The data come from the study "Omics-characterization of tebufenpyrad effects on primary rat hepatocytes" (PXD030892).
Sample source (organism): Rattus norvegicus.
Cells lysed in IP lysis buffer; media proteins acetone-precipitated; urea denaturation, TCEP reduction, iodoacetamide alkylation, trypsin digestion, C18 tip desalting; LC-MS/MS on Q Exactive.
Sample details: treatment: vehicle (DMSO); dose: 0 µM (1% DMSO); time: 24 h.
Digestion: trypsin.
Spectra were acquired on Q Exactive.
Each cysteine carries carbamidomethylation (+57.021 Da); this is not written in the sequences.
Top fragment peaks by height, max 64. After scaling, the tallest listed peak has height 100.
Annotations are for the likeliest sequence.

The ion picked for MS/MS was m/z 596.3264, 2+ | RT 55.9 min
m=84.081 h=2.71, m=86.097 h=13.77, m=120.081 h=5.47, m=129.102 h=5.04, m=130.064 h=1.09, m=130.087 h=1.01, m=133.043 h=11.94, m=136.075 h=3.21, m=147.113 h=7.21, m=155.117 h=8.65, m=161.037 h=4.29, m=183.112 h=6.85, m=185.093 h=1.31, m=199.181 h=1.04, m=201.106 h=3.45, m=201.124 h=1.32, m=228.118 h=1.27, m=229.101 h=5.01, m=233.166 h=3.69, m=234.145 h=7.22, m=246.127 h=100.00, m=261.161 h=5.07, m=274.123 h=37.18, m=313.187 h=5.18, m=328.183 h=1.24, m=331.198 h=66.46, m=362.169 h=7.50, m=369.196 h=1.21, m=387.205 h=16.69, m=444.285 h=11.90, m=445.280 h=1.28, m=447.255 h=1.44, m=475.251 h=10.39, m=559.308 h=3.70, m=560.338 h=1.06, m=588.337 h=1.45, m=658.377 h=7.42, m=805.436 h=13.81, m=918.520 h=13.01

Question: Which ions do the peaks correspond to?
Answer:
147.113,y1
234.145,y2
331.198,y3
444.285,y4
559.308,y5
658.377,y6
805.436,y7
918.520,y8
274.123,b2
387.205,b3
129.102,y1-H2O
130.087,y1-NH3
313.187,y3-H2O
369.196,b3-H2O
133.043,a1
246.127,a2
185.093,internal PS
233.166,internal LF-CO
261.161,internal LF
362.169,internal FVD
84.081,immonium K-NH3
86.097,immonium L/I
120.081,immonium F

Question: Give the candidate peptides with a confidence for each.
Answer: CLLFVDIPSK, 99%

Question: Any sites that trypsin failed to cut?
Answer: None.

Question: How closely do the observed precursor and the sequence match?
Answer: Referenced to the computed m/z of 596.3257, the error is +1.1 ppm.

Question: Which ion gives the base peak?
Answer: At m/z 246.127 the ion is a2, which denotes the first 2 residues (CL), charge 1+, minus CO.

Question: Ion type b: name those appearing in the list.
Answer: b2 and b3.